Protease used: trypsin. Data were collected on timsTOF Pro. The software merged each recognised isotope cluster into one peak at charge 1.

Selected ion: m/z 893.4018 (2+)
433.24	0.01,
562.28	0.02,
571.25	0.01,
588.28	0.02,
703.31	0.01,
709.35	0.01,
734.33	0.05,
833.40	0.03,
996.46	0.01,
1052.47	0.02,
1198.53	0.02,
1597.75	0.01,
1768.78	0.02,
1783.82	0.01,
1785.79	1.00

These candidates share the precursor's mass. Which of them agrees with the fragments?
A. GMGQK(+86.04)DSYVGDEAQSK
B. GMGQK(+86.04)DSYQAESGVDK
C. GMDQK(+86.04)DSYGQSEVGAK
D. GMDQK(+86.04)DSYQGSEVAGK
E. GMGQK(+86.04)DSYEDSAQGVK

Option: A; peptide: GMGQK(+86.04)DSYVGDEAQSK. Per candidate, the matched b and y ions number 10 for A, 6 for B, 1 for C, 1 for D and 6 for E.

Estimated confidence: 0.90
Peak labels: y(4) at 433.24, y(5) at 562.28, b(5)-NH3 at 571.25, b(5) at 588.28, b(6) at 703.31, y(7) at 734.33, y(8) at 833.40, y(9) at 996.46, b(9) at 1052.47, y(11) at 1198.53, y(14) at 1597.75, p at 1785.79